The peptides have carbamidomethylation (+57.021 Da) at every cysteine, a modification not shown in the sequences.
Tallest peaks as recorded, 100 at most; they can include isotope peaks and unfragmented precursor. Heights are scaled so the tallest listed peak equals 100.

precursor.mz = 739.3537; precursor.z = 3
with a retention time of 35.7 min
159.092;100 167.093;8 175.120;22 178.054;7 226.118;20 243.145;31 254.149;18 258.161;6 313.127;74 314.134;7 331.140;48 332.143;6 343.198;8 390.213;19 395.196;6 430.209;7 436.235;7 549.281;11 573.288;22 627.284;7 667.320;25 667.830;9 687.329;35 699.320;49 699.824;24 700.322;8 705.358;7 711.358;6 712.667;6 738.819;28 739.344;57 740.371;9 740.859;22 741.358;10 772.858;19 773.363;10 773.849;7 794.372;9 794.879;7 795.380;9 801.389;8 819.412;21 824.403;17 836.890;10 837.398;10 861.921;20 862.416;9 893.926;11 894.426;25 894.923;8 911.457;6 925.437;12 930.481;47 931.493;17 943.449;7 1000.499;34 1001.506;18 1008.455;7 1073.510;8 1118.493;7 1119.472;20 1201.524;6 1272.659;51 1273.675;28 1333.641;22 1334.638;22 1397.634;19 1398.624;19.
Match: GSWVNKFPVEM(ox)THNHNFR
Certainty: 99%
Calculated mass: 2215.0381 Da; Matched intensity: 58%; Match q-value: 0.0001; Precursor neutral mass: 2215.039 Da
Fragment assignments:
- y(1) +R, 175.120
- y(3) +NF, 436.235
- y(4) +H, 573.288
- y(5) +N, 687.329
- y(6) +H, 824.403
- y(7) +T, 925.437
- y(9) +EM(ox), 1201.524
- y(11) +PV, 1397.634
- y(11)++, 699.320
- y(12)++ +F, 772.858
- y(13)++ +K, 836.890
- y(14)++ +N, 893.926
- y(15)++ +V, 943.449
- b(3) +GSW, 331.140
- b(4) +V, 430.209
- b(7) +NKF, 819.412
- y(11)-CH4SO, 1333.641
- y(11)-CH4SO++, 667.320
- y(12)-CH4SO++, 740.859
- y(14)-CH4SO++, 861.921
- y(15)-CH4SO++, 911.457
- b(3)-H2O, 313.127
- b(7)-H2O, 801.389
- internal NK, 243.145
- internal NKF, 390.213
- imm W, 159.092
- b(3) iso1, 332.143
- y(11)++ iso1, 699.824
- y(11)++ iso2, 700.322
- y(12)-CH4SO++ iso1, 741.358
- y(12)++ iso1, 773.363
- y(13)++ iso1, 837.398
- y(14)-CH4SO++ iso1, 862.416
- y(11)-CH4SO iso1, 1334.638

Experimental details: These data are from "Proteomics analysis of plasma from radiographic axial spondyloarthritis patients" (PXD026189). The sample material stems from Homo sapiens. Sample conditions: material: depleted plasma; treatment: adalimumab; clinical group: axial spondyloarthritis, responder. Cleaved with trypsin. The mass spectrometer was Q Exactive HF.